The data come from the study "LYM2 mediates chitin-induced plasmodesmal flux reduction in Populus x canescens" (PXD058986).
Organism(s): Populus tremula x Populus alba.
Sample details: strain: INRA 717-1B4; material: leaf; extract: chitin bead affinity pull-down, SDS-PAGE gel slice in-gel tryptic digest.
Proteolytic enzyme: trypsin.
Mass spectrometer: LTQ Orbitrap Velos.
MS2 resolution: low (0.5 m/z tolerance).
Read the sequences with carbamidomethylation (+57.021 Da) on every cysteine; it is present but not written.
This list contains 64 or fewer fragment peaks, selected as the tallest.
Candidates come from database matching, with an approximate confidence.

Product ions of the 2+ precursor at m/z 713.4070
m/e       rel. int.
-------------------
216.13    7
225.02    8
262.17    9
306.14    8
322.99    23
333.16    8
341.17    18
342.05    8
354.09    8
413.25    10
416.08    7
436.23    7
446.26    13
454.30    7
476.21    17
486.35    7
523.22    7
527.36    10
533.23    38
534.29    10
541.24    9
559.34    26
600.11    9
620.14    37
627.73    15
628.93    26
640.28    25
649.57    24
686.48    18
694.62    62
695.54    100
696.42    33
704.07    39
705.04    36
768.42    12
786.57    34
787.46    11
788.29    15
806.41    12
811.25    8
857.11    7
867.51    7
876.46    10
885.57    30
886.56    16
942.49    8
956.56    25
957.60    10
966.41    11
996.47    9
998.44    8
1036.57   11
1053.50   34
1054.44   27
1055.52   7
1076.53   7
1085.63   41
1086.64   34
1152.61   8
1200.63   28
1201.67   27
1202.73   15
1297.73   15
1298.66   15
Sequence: KPDEAVQVLLASR (0.99)
Modifications: none
Elemental formula: C62H108N18O20
Precursor mass error: +0.5 ppm
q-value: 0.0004
Neutral mass: 1424.799 Da
Residues the ladder does not order: S12-R13
Fragment matches:
y2: 262.17
y3: 333.16
b3: 341.17
y4: 446.26
b5-H2O: 523.22
b5: 541.24
y5: 559.34
b6: 640.28
y12++: 649.57
precursor-H2O++: 704.07
b7: 768.42
y7: 786.57
y7 iso1: 787.46
y8: 885.57
y8 iso1: 886.56
y9: 956.56
y9 iso1: 957.60
b10-NH3: 1076.53
y10: 1085.63
y10 iso1: 1086.64
y11: 1200.63
y12: 1297.73
y12 iso1: 1298.66